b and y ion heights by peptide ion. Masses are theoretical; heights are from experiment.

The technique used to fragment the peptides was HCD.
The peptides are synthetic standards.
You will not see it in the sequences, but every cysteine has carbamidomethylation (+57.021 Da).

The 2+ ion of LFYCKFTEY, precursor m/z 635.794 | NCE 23
182.081 (350) (y1)
261.160 (440) (b2)
311.124 (310) (y2)
412.171 (20) (y3)
480.736 (20) (b7++)
505.718 (290) (y7++)
545.257 (80) (b8++)
559.240 (20) (y4)
579.252 (120) (y8++)
584.254 (30) (b4)
687.335 (100) (y5)
712.349 (20) (b5)
847.365 (250) (y6)
859.417 (60) (b6)
960.465 (160) (b7)
1010.429 (999) (y7)
1089.507 (270) (b8)
1157.497 (120) (y8)

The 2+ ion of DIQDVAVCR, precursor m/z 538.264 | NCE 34
175.119 (170) (y1)
229.118 (240) (b2)
335.150 (300) (y2)
357.177 (80) (b3)
424.208 (20) (y7++)
434.218 (350) (y3)
472.204 (140) (b4)
505.255 (999) (y4)
571.272 (20) (b5)
604.324 (729) (y5)
719.350 (949) (y6)
847.409 (699) (y7)

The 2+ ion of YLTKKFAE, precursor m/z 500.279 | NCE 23
148.060 (160) (y1)
219.098 (70) (y2)
277.155 (320) (b2)
362.205 (100) (y6++)
366.166 (20) (y3)
378.202 (40) (b3)
418.747 (210) (y7++)
426.753 (110) (b7++)
494.261 (60) (y4)
622.356 (110) (y5)
723.404 (999) (y6)
781.461 (70) (b6)
836.488 (110) (y7)
852.498 (100) (b7)

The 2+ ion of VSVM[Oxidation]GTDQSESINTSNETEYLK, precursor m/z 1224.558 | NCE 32
147.113 (265) (y1)
187.108 (112) (b2)
260.197 (306) (y2)
286.176 (336) (b3)
423.260 (550) (y3)
433.212 (326) (b4)
552.303 (245) (y4)
591.281 (102) (b6)
653.350 (510) (y5)
706.308 (204) (b7)
782.393 (235) (y6)
834.366 (102) (b8)
896.436 (367) (y7)
983.468 (591) (y8)
1084.516 (367) (y9)
1198.559 (999) (y10)
1311.643 (387) (y11)
1398.675 (693) (y12)
1527.717 (245) (y13)
1614.749 (459) (y14)
1742.808 (122) (y15)
1857.835 (143) (y16)

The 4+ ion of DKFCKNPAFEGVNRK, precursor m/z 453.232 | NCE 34
147.113 (80) (y1)
209.132 (30) (y3++)
244.129 (140) (b2)
258.666 (50) (y4++)
287.177 (250) (y5++)
303.214 (40) (y2)
339.854 (460) (y9+++)
351.698 (90) (y6++)
391.198 (110) (b3)
397.187 (180) (b6++)
417.257 (460) (y3)
425.233 (350) (y7++)
445.713 (60) (b7++)
460.751 (290) (y8++)
473.910 (20) (y12+++)
481.232 (90) (b8++)
503.238 (10) (b13+++)
509.277 (999) (y9++)
516.325 (110) (y4)
522.933 (60) (y13+++)
551.228 (150) (b4)
554.766 (50) (b9++)
566.299 (70) (y10++)
573.347 (729) (y5)
647.798 (10) (b11++)
679.323 (160) (b5)
702.389 (360) (y6)
710.362 (10) (y12++)
793.366 (30) (b6)
849.458 (310) (y7)
920.495 (140) (y8)
1017.548 (20) (y9)

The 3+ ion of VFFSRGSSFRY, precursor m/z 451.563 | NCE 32
182.081 (60) (y1)
247.144 (40) (b2)
391.203 (10) (b7++)
436.722 (10) (y7++)
480.238 (120) (y8++)
481.245 (10) (b4)
553.773 (999) (y9++)
572.283 (20) (y4)
627.307 (779) (y10++)
659.315 (10) (y5)
716.336 (80) (y6)

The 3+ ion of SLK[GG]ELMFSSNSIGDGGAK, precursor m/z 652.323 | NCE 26
147.113 (230) (y1)
201.123 (220) (b2)
332.193 (150) (y4)
409.704 (50) (y9++)
443.261 (200) (b3)
453.220 (70) (y10++)
482.252 (110) (b7++)
504.241 (999) (y6)
570.270 (140) (y12++)
617.325 (579) (y7)
669.822 (90) (b11++)
685.388 (370) (b5)
704.357 (569) (y8)
816.428 (539) (b6)
818.400 (430) (y9)
869.409 (140) (b16++)
877.923 (310) (y16++)
905.432 (360) (y10)
963.497 (300) (b7)
992.464 (340) (y11)
1050.529 (90) (b8)
1139.533 (160) (y12)

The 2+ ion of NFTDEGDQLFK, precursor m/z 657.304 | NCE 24
147.113 (70) (y1)
262.119 (480) (b2)
294.181 (100) (y2)
363.166 (90) (b3)
407.265 (30) (y3)
478.193 (30) (b4)
526.748 (40) (y9++)
535.324 (40) (y4)
600.283 (100) (y10++)
607.236 (30) (b5)
650.351 (30) (y5)
707.372 (180) (y6)
836.415 (150) (y7)
951.442 (370) (y8)
1020.427 (20) (b9)
1052.490 (999) (y9)
1167.495 (10) (b10)
1199.558 (10) (y10)

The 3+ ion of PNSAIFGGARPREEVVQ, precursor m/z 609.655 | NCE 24
147.076 (320) (y1)
212.103 (410) (b2)
246.145 (40) (y2)
299.135 (120) (b3)
370.172 (70) (b4)
483.256 (40) (b5)
570.810 (10) (y10++)
599.320 (150) (y11++)
672.855 (370) (y12++)
677.355 (20) (b13++)
729.397 (350) (y13++)
764.915 (280) (y14++)
791.410 (50) (b15++)
808.431 (999) (y15++)
840.944 (180) (b16++)
856.452 (40) (y7)
865.453 (729) (y16++)

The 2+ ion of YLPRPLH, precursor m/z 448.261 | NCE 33
156.077 (490) (y1)
269.161 (20) (y2)
277.155 (30) (b2)
310.187 (240) (y5++)
366.214 (70) (y3)
366.729 (40) (y6++)
522.315 (20) (y4)
619.367 (999) (y5)
732.452 (60) (y6)
740.445 (50) (b6)

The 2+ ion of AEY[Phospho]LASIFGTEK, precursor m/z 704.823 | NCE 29
147.113 (60) (y1)
201.087 (380) (b2)
276.155 (50) (y2)
377.203 (60) (y3)
434.225 (270) (y4)
444.117 (999) (b3)
557.201 (300) (b4)
581.293 (509) (y5)
604.784 (10) (y10++)
628.238 (140) (b5)
669.305 (60) (y11++)
694.377 (220) (y6)
715.270 (40) (b6)
781.409 (789) (y7)
828.354 (10) (b7)
852.446 (849) (y8)
965.530 (440) (y9)
1208.560 (569) (y10)

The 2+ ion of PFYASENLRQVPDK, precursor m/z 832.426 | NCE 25
147.113 (100) (y1)
245.128 (230) (b2)
262.140 (20) (y2)
359.193 (999) (y3)
408.192 (170) (b3)
458.261 (50) (y4)
479.229 (100) (b4)
566.261 (30) (b5)
586.320 (20) (y5)
603.799 (120) (b10++)
628.833 (40) (y11++)
653.333 (160) (b11++)
695.304 (30) (b6)
701.859 (60) (b12++)
710.365 (260) (y12++)
742.421 (70) (y6)
759.373 (160) (b13++)
783.899 (120) (y13++)
855.505 (30) (y7)
922.430 (30) (b8)
969.548 (100) (y8)
1078.532 (40) (b9)
1098.590 (30) (y9)
1185.622 (180) (y10)
1206.590 (50) (b10)
1256.659 (150) (y11)
1305.659 (779) (b11)
1402.711 (20) (b12)
1419.723 (130) (y12)
1517.738 (70) (b13)
1566.791 (20) (y13)

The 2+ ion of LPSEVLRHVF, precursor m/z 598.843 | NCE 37
166.086 (819) (y1)
211.144 (90) (b2)
265.155 (60) (y2)
402.214 (90) (y3)
466.769 (50) (b8++)
493.775 (40) (y8++)
542.301 (240) (y9++)
558.315 (120) (y4)
671.399 (280) (y5)
770.467 (300) (y6)
795.472 (90) (b7)
899.510 (350) (y7)
932.531 (70) (b8)
986.542 (999) (y8)
1083.595 (220) (y9)